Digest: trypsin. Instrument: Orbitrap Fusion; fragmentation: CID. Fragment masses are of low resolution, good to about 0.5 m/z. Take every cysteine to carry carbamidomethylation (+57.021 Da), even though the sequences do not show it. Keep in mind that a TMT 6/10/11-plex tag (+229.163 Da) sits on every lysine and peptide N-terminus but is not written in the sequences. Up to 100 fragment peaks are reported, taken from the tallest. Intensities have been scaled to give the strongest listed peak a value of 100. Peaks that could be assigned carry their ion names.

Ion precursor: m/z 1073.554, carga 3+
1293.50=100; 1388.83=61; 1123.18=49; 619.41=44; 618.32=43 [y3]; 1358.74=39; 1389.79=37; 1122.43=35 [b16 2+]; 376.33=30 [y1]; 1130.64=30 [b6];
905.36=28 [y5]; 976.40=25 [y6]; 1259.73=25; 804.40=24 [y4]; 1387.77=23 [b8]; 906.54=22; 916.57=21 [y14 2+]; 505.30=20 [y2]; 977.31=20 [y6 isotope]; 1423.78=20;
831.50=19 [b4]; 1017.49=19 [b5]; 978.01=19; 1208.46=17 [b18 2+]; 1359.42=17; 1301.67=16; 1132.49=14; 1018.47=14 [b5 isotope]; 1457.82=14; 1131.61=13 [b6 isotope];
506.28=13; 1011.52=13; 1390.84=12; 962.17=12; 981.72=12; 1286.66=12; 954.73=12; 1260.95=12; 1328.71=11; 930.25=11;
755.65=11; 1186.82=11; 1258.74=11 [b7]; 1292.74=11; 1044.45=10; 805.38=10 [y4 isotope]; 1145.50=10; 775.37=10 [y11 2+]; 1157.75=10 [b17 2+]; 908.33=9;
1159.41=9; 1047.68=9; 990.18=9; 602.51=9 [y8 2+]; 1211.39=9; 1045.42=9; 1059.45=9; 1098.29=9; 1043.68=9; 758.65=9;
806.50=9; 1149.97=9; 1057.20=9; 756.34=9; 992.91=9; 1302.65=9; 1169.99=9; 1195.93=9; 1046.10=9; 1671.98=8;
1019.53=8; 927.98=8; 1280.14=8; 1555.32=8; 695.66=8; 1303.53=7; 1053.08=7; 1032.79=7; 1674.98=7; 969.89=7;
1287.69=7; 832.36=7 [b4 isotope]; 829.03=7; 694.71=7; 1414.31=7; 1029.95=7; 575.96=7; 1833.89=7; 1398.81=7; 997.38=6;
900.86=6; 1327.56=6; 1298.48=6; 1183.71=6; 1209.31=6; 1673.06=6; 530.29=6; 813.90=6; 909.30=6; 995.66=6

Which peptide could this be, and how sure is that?
QYFYWIQEPSVTDEQVATWIEK
P(correct): 99%